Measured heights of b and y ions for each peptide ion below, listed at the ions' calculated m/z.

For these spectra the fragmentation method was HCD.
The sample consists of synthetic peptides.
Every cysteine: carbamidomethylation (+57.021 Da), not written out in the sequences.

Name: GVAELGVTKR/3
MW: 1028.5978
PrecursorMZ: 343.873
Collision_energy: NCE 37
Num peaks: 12
157.097 160 b2
175.119 470 y1
228.134 10 b3
252.169 10 y4++
280.679 100 y5++
303.214 80 y2
337.221 70 y6++
404.262 380 y3
503.330 140 y4
560.352 999 y5
673.436 500 y6
802.478 40 y7

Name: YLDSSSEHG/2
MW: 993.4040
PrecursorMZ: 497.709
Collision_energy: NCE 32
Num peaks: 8
213.098 649 y2
277.155 120 b2
342.141 80 y3
429.173 80 y4
516.205 100 y5
603.237 270 y6
718.264 999 y7
831.348 340 y8

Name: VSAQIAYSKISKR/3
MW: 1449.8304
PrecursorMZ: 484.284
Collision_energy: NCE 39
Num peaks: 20
175.119 450 y1
187.108 310 b2
303.214 60 y2
316.216 50 y5++
359.732 130 y6++
386.203 30 b4
390.246 330 y3
441.264 210 y7++
476.782 380 y8++
503.330 360 y4
533.324 240 y9++
597.354 70 y10++
631.425 220 y5
632.872 90 y11++
676.388 150 y12++
718.457 609 y6
881.520 649 y7
952.557 999 y8
1065.641 390 y9
1193.700 30 y10

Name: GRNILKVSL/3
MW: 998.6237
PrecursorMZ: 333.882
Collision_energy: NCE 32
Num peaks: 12
132.102 200 y1
214.130 450 b2
219.134 120 y2
318.202 20 y3
328.173 999 b3
391.256 70 b7++
434.772 30 b8++
441.257 380 b4
446.297 280 y4
554.341 340 b5
559.381 60 y5
682.436 90 b6

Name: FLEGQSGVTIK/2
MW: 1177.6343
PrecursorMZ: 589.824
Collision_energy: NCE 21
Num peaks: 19
147.113 97 y1
260.197 42 y2
261.160 985 b2
361.245 153 y3
390.202 264 b3
447.224 42 b4
459.748 153 y9++
460.313 14 y4
516.290 180 y10++
517.334 97 y5
575.282 83 b5
604.366 208 y6
662.314 28 b6
732.425 69 y7
789.446 444 y8
818.404 42 b8
918.489 999 y9
1031.573 42 y10
1032.536 28 b10

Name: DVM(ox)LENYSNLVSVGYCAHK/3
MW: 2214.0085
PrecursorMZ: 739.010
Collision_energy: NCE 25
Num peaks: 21
147.113 37 y1
215.103 197 b2
362.138 629 b3
461.216 111 y8++
475.222 49 b4
604.265 111 b5
624.314 136 y11++
667.830 136 y12++
678.303 49 y5
735.324 370 y6
749.361 148 y13++
806.383 506 y14++
834.393 148 y7
870.904 913 y15++
921.425 506 y8
927.446 999 y16++
1000.964 641 y17++
1020.493 247 y9
1133.577 37 y10
1195.530 49 b10
1334.652 49 y12

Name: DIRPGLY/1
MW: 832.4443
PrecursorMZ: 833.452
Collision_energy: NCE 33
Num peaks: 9
182.081 10 y1
229.118 30 b2
295.165 40 y2
352.187 10 y3
385.219 280 b3
449.239 310 y4
605.341 40 y5
652.378 80 b6
718.425 999 y6

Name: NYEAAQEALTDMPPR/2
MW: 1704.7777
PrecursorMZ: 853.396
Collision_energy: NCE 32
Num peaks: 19
175.119 190 y1
272.172 70 y2
278.114 629 b2
369.224 829 y3
407.156 500 b3
478.193 210 b4
500.265 999 y4
549.230 70 b5
615.292 140 y5
677.289 40 b6
716.340 340 y6
806.332 50 b7
829.424 330 y7
900.461 569 y8
1029.503 629 y9
1157.562 509 y10
1228.599 619 y11
1299.636 609 y12
1428.679 310 y13

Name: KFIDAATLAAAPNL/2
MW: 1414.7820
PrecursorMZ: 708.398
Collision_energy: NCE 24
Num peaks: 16
246.145 40 y2
343.198 999 y3
414.235 140 y4
466.266 40 b9++
485.272 20 y5
501.785 60 b10++
537.303 30 b11++
556.309 30 y6
575.319 10 b5
646.356 30 b6
669.393 10 y7
747.404 20 b7
860.488 60 b8
931.525 70 b9
1002.562 130 b10
1073.599 589 b11

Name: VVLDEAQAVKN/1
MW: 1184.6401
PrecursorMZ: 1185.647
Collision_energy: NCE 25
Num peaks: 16
199.144 20 b2
261.156 60 y2
360.224 50 y3
427.255 70 b4
431.261 130 y4
556.298 90 b5
559.320 180 y5
627.335 180 b6
630.357 150 y6
755.393 270 b7
759.400 200 y7
826.430 999 b8
874.427 50 y8
925.499 619 b9
987.511 80 y9
1053.594 80 b10

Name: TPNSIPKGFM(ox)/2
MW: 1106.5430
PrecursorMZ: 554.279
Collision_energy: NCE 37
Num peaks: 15
166.053 180 y1
199.108 160 b2
298.149 30 y5++
313.122 50 y2
370.143 60 y3
400.183 100 b4
471.756 40 b9++
498.238 50 y4
503.755 100 y9++
513.267 20 b5
595.291 999 y5
708.375 80 y6
795.407 90 y7
909.450 100 y8
1006.503 20 y9

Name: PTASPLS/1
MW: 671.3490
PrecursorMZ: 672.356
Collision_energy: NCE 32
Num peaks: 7
199.108 210 b2
270.145 220 b3
316.187 999 y3
357.177 819 b4
403.219 280 y4
454.230 180 b5
567.314 140 b6

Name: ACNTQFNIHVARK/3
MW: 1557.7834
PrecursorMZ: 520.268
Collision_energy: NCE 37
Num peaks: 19
147.113 210 y1
232.075 539 b2
303.214 90 y2
305.693 190 y5++
346.118 40 b3
362.235 60 y6++
374.251 390 y3
419.256 120 y7++
447.166 30 b4
473.319 559 y4
492.791 370 y8++
556.820 80 y9++
607.344 220 y10++
610.378 999 y5
664.365 120 y11++
723.462 270 y6
837.505 490 y7
984.574 559 y8
1112.632 200 y9